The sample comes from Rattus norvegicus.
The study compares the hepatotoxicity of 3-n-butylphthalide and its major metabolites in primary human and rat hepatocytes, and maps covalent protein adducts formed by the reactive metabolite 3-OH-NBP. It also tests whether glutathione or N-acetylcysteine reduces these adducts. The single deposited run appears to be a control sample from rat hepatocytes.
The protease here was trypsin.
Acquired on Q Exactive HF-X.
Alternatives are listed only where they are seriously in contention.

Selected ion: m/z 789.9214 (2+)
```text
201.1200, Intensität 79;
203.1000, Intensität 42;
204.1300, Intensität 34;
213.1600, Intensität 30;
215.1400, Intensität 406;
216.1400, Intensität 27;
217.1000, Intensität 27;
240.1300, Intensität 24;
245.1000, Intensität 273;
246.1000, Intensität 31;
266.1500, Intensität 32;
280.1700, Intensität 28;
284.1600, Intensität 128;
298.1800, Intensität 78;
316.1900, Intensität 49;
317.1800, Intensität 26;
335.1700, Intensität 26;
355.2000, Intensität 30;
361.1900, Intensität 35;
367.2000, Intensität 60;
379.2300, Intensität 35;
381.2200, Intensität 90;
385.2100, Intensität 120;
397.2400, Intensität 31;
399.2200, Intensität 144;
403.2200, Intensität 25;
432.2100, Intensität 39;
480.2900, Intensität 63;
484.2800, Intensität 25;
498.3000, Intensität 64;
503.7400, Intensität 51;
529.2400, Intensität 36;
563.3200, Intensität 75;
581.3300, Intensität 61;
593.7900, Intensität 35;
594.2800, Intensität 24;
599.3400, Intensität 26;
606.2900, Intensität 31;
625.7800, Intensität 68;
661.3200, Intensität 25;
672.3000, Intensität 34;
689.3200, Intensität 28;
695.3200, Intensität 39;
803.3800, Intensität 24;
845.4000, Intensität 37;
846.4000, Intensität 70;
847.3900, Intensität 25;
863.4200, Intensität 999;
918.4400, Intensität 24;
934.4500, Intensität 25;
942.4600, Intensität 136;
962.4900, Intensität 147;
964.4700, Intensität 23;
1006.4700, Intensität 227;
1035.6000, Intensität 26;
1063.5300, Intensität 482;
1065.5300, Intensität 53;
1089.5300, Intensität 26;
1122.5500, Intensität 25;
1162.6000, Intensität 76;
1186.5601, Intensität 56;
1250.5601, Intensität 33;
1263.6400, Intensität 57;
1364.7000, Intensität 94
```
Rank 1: TITTVTVPAGYNWR, probability 99%
Mods: none; Elemental formula: C72H111N19O21; Monoisotopic mass: 1577.8202 Da; Precursor error: +5.1 ppm; Explained intensity: 53%; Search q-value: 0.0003; Protein: Alanine--glyoxylate aminotransferase (Agxt, P09139); Neutral mass: 1577.828 Da; Cleavage: one end was not made by the enzyme
Peak identities:
m/z 215.14: b2
m/z 298.18: b3-H2O
m/z 316.19: b3
m/z 399.22: b4-H2O
m/z 403.22: internal-TTVT
m/z 432.21: y7²⁺
m/z 498.30: b5-H2O
m/z 599.34: b6-H2O
m/z 695.32: y5
m/z 846.40: y7-NH3
m/z 863.42: y7
m/z 962.49: y8
m/z 1063.53: y9
m/z 1162.60: y10
m/z 1263.64: y11
m/z 1364.70: y12